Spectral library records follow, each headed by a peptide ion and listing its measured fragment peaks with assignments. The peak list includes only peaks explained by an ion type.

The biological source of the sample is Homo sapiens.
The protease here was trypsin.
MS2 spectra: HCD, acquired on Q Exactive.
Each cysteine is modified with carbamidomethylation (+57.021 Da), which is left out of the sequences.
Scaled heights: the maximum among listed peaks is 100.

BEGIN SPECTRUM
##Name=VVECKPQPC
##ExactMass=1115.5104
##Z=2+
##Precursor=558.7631
mass	rel_int [%]	annotation
101.0714	17	imm(Q)
102.0553	10	imm(E)
133.0430	11	imm(C(cam))
171.1489	100	a2
179.0479	14	y1
199.1437	31	b2
276.1007	88	y2
501.2109	21	y4
629.3063	6	y5
789.3342	11	y6
900.3748	6	y7-H2O
918.3773	23	y7
END SPECTRUM
Probability: 0.99

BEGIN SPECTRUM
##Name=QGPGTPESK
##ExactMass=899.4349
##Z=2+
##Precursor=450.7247
mass	rel_int [%]	annotation
101.0712	23	a1
102.0554	17	imm(E)
127.0862	9	int GP-CO
129.1022	68	y1-H2O
130.0863	30	y1-NH3
131.0812	24	int GT-CO
141.0653	11	int GT-H2O
147.1125	52	y1
155.0816	15	int GP
158.0923	21	a2
159.0757	19	int GT
168.0769	45	b2-H2O
169.0612	19	b2-NH3
186.0867	17	b2
199.1075	14	int TP
216.1341	17	y2-H2O
227.1011	17	int PE
234.1445	91	y2
238.1176	23	int PGT-H2O
256.1280	11	int PGT
266.1132	22	b3-NH3
314.1330	11	int PES
323.1349	13	b4-NH3
349.1801	25	y7-H2O++
358.1841	46	y7++
378.1767	11	y8-NH3++
424.1879	12	b5-NH3
441.7190	79	precursor-H2O++
460.2393	100	y4
561.2920	15	y5
600.2936	9	y6-H2O
618.3107	18	y6
649.2919	19	b7-H2O
715.3636	31	y7
772.3745	10	y8
END SPECTRUM
Probability: 0.99

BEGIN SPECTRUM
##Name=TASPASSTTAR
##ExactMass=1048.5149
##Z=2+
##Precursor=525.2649
mass	rel_int [%]	annotation
112.0875	4	imm(R-NH3)
141.1025	36	int PA-CO
145.0973	88	a2
155.0816	4	b2-H2O
157.0972	31	int SP-CO
158.0912	8	y1-NH3
159.0766	12	int AS
167.0817	8	int SP-H2O
169.0972	35	int PA
173.0924	100	b2
175.1192	24	y1
185.0923	31	int SP
229.1309	4	y2-NH3
238.1184	26	int ASP-H2O
242.1131	5	b3-H2O
246.1559	4	y2
256.1295	21	int ASP
260.1245	18	b3
343.1613	4	int SPAS
347.2049	6	y3
386.7023	18	y8-H2O++
395.7066	74	y8++
430.2174	14	y9-H2O++
439.2227	10	y9++
448.2532	11	y4
535.2838	19	y5
622.3163	92	y6
675.3429	4	y7-H2O
693.3535	71	y7
773.3849	4	y8-NH3
790.4062	89	y8
877.4364	33	y9
END SPECTRUM
Probability: 0.99

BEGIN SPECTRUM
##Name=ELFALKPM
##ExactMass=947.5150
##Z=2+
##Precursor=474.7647
mass	rel_int [%]	annotation
102.0553	6	a1
104.0529	6	imm(M)
120.0808	100	imm(F)
185.1277	3	int AL
191.1176	11	int FA-CO
215.1387	68	a2
219.1125	16	int FA
225.1232	8	b2-H2O
226.1537	4	int KP
233.1648	4	int LF-CO
242.1856	17	int LK
243.1331	16	b2
247.1105	53	y2
261.1576	2	int LF
313.2229	5	int ALK
332.1960	9	int LFA
353.6999	3	y6++
372.1909	20	b3-H2O
375.2053	20	y3
443.2291	7	b4-H2O
460.2905	3	int FALK
488.2910	10	y4
559.3264	14	y5
706.3918	7	y6
END SPECTRUM
Probability: 0.99

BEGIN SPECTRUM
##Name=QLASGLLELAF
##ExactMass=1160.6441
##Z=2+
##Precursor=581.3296
mass	rel_int [%]	annotation
101.0714	4	a1
102.0555	36	imm(E)
120.0812	75	imm(F)
157.1334	9	int LA-CO
166.0865	100	y1
185.1286	13	int LA
214.1552	9	a2
215.1393	8	int LE-CO
225.1224	5	b2-NH3
237.1236	40	y2
242.1497	10	b2
243.1338	20	int LE
258.1453	6	int SGL
296.1607	6	b3-NH3
313.1862	6	b3
329.1833	6	int LASG
356.2174	3	int LLE
371.2294	3	int SGLL
383.1918	2	b4-NH3
400.2199	3	b4
440.2134	11	b5-NH3
457.2357	5	b5
542.3312	5	a6
552.3141	11	b6-H2O
553.2982	16	b6-NH3
570.3250	25	b6
655.4099	4	a7
665.3970	10	b7-H2O
666.3867	12	b7-NH3
683.4100	15	b7
784.4569	3	a8
794.4417	22	b8-H2O
812.4515	28	b8
END SPECTRUM
Probability: 0.99

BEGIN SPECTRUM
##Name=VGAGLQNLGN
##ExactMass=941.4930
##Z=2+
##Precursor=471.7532
mass	rel_int [%]	annotation
101.0713	34	imm(Q)
129.1023	27	a2
133.0607	100	y1
157.0971	14	b2
173.0556	74	y2-NH3
186.0874	8	int GAG
190.0821	67	y2
200.1396	7	a3
228.1340	21	b3
242.1497	14	int AGL
257.1602	6	a4
285.1552	34	b4
303.1663	12	y3
356.1914	14	int LQN
413.2135	26	int GLQN
640.3411	9	b7
END SPECTRUM
Probability: 0.98